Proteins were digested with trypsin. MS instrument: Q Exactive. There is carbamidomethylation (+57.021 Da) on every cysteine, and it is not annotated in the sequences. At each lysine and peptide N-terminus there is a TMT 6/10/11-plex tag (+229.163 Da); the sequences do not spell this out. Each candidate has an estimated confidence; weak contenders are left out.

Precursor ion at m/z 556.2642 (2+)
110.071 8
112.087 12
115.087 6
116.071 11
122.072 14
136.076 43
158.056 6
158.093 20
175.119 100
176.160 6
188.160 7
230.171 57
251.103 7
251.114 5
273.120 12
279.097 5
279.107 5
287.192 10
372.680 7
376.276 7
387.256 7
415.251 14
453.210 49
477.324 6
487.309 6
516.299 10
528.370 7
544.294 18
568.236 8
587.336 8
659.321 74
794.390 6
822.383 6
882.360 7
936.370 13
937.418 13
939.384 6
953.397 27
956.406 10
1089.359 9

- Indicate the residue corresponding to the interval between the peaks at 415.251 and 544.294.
  The gap comes to 129.043. The residue that fits is glutamate (E), residue mass 129.043.

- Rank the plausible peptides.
  GQEDYDR
Reliability: secure

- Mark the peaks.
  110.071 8 ?
112.087 12 immonium R-17
115.087 6 ?
116.071 11 ?
122.072 14 ?
136.076 43 immonium Y
158.056 6 ?
158.093 20 y1-17
175.119 100 y1
176.160 6 ?
188.160 7 ?
230.171 57 cleaved tag
251.103 7 int. DY-28
251.114 5 ?
273.120 12 y2-17
279.097 5 int. DY
279.107 5 ?
287.192 10 b1
372.680 7 ?
376.276 7 ?
387.256 7 a2
415.251 14 b2
453.210 49 y3
477.324 6 ?
487.309 6 ?
516.299 10 a3
528.370 7 ?
544.294 18 b3
568.236 8 y4
587.336 8 ?
659.321 74 b4
794.390 6 a5
822.383 6 b5
882.360 7 ?
936.370 13 ?
937.418 13 b6
939.384 6 ?
953.397 27 ?
956.406 10 ?
1089.359 9 ?

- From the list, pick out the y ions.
  y1, y3 and y4.

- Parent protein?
  GTP-binding protein RHO1 (RHO1, P06780), residues 67 to 73; it is shared, with other genes numbering 2.